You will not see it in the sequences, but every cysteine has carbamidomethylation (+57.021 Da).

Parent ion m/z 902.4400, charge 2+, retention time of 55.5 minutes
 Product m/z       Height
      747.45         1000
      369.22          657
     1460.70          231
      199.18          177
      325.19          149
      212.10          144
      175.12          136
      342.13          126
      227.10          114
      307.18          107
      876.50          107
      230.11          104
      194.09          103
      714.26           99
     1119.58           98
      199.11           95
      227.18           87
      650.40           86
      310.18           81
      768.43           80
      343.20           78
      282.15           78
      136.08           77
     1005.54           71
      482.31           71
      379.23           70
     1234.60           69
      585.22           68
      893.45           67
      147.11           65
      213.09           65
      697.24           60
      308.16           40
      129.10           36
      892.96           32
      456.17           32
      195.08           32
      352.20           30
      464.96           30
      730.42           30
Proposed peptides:
1. QTLPEDNEEPPALPPR isolated at M+1, 90%
Chemical formula: C78H123N21O28
Intensity explained: 76%
Species: Homo sapiens
Precursor neutral mass: 1802.865 Da (M+1 peak)
Peak annotations:
175.12 → y1
369.22 → y3
482.31 → y4
650.40 → y6
747.45 → y7
876.50 → y8
1005.54 → y9
1119.58 → y10
1234.60 → y11
1460.70 → y13
230.11 → b2
343.20 → b3
352.20 → y3-NH3
730.42 → y7-NH3
212.10 → b2-H2O
213.09 → b2-NH3
325.19 → b3-H2O
199.11 → int(PE-CO)
227.10 → int(PE)
342.13 → int(PED)
379.23 → int(PPAL)
456.17 → int(PEDN)
585.22 → int(PEDNE)
714.26 → int(PEDNEE)

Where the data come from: The sample was prepared from Homo sapiens. The peptides result from digestion with trypsin. Ion dissociation was performed by HCD.